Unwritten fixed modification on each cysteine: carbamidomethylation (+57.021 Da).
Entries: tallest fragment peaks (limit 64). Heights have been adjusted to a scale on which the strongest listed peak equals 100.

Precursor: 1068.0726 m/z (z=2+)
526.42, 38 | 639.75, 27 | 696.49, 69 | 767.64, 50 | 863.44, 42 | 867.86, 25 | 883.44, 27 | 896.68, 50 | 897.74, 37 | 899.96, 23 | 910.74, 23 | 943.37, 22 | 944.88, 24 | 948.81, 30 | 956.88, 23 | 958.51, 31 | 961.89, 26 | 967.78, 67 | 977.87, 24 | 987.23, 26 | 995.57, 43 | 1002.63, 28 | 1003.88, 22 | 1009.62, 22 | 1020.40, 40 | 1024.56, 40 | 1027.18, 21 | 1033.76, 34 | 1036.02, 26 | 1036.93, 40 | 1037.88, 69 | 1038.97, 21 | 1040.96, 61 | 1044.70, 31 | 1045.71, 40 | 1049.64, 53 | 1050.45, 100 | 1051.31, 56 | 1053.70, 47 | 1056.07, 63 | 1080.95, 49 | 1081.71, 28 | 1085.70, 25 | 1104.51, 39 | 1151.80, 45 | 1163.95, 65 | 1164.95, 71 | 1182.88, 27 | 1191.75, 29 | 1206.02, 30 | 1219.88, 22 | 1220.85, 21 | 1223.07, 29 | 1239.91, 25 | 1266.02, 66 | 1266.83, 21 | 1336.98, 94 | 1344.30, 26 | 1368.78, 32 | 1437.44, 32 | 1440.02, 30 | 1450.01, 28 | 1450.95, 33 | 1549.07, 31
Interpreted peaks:
y4	526.42
y5	639.75
y6	696.49
y7	767.64
y8	896.68
y9	967.78
y10	1080.95
y11	1151.80
b13	1239.91
y12	1266.02
y12 13C	1266.83
y13	1336.98
b14	1368.78
b15	1440.02
y14	1450.01
y15	1549.07
Interpretation: ESTGLVVLANALAEAGLSTYR
Match probability: 0.99
Chemical formula: C93H155N25O32
Theoretical neutral mass: 2134.1270 Da
Precursor mass error: +1.7 ppm
Measured neutral mass: 2134.131 Da

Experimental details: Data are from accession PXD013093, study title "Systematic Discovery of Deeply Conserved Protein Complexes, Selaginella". Taxonomy: Selaginella moellendorffii. Sample conditions: run type: fraction series; material: green tissue; extract: native protein extract, size exclusion chromatography; fraction: SEC fraction 30. Protein digestion was performed with trypsin. Spectra from Orbitrap Fusion Lumos. Fragment tolerance: 0.5 m/z.